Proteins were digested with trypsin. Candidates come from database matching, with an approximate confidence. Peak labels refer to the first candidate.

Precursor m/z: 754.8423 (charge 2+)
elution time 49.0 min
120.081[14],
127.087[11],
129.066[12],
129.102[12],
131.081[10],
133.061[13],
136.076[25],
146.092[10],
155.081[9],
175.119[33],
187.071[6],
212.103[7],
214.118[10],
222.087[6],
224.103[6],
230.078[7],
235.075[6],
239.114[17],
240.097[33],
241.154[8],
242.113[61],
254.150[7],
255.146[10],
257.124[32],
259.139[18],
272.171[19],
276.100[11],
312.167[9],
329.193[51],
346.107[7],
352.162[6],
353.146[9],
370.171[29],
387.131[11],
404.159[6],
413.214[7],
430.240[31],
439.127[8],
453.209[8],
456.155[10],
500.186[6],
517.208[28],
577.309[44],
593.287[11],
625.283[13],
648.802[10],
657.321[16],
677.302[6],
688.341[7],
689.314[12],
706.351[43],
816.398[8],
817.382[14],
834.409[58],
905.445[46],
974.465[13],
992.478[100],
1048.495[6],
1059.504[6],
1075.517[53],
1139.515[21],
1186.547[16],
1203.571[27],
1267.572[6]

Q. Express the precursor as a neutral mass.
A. 1507.670 Da [(m/z − 1.00728) × 2].

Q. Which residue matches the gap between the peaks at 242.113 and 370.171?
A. It works out to 128.058, which fits glutamine (Q) (residue mass 128.059).

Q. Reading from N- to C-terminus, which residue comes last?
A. Arginine, written R.

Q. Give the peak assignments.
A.
m/z 120.08: imm F
m/z 127.09: int GP-CO
m/z 155.08: int GP
m/z 175.12: y1
m/z 214.12: a2
m/z 224.10: b2-H2O
m/z 235.08: int M(ox)S
m/z 242.11: b2
m/z 255.15: y2-NH3
m/z 257.12: int QQ
m/z 272.17: y2
m/z 276.10: int QM(ox)
m/z 312.17: y3-NH3
m/z 329.19: y3
m/z 352.16: b3-H2O
m/z 353.15: b3-NH3
m/z 370.17: b3
m/z 404.16: int QQM(ox)
m/z 413.21: y4-NH3
m/z 430.24: y4
m/z 453.21: b4-CH4SO
m/z 517.21: b4
m/z 577.31: y5
m/z 625.28: y11-H2O++
m/z 688.34: y6-H2O
m/z 706.35: y6
m/z 816.40: y7-H2O
m/z 817.38: y7-NH3
m/z 834.41: y7
m/z 905.45: y8
m/z 974.47: y9-H2O
m/z 992.48: y9
m/z 1075.52: y10-CH4SO
m/z 1139.52: y10
m/z 1203.57: y11-CH4SO
m/z 1267.57: y11

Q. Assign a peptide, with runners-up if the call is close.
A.
#1 (ac)-AQQM(ox)SAQEFTGPR (prob. 0.99)

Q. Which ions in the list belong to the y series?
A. y1, y2, y3, y4, y5, y6, y7, y8, y9, y10 and y11.

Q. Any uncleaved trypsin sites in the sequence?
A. There are none.

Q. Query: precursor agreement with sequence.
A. m/z calculated: 754.8435. Resulting error: -1.7 ppm.

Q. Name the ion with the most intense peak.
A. Ion y9 is the peak at m/z 992.478: the last 9 residues (SAQEFTGPR), charge 1+.